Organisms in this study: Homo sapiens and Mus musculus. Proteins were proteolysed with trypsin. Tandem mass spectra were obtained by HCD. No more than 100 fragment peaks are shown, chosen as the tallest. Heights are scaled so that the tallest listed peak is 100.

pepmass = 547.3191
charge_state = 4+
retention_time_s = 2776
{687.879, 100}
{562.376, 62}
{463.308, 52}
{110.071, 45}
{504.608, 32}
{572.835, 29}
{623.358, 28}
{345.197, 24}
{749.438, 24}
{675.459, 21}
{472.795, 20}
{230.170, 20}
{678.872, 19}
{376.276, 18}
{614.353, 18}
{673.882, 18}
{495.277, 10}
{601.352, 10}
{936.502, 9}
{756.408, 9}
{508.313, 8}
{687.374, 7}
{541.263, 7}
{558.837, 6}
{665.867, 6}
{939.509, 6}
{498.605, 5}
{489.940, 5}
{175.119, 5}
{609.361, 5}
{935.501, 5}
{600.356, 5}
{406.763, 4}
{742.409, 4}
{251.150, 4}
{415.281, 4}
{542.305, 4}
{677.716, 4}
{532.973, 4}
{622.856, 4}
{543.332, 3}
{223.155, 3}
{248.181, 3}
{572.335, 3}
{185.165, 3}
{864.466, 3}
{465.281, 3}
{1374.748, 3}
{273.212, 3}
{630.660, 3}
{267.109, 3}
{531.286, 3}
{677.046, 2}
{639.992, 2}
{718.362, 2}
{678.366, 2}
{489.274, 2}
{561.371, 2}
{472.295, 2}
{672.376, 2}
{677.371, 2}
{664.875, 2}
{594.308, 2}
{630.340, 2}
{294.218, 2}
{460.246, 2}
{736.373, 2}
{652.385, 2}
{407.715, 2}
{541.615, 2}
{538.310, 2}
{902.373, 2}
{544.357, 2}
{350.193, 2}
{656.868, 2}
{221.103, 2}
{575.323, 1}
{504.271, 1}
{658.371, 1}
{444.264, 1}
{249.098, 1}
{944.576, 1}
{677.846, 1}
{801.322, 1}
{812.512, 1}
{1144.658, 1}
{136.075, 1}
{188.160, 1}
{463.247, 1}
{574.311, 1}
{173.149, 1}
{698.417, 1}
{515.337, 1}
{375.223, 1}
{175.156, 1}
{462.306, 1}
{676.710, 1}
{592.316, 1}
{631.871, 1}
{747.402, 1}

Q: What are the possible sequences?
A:
* [TMT6plex]-K[TMT6plex]LEDAETEHLVSK[TMT6plex] (confidence 0.99)

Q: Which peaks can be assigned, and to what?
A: immonium H 110.071; y2-H2O++ 223.155; tag ion 230.170; internal EH-H2O 249.098; internal HL 251.150; internal EH 267.109; b1++ 294.218; y1 376.276; y5++ 406.763; b3++ 415.281; y2 463.308; b4++ 472.795; b9+++ 504.608; b5++ 508.313; b10+++ 542.305; y3 562.376; b6++ 572.835; b11+++ 575.323; b7-H2O++ 614.353; b7++ 623.358; y4 675.459; b8-H2O++ 678.872; b8++ 687.879; b9-H2O++ 747.402; b9++ 756.408; y5 812.512; b4 944.576; b6 1144.658; b8 1374.748

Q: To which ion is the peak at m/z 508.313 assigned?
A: The peak at m/z 508.313 is the ion b5++, which here means the first 5 residues (KLEDA), charge 2+.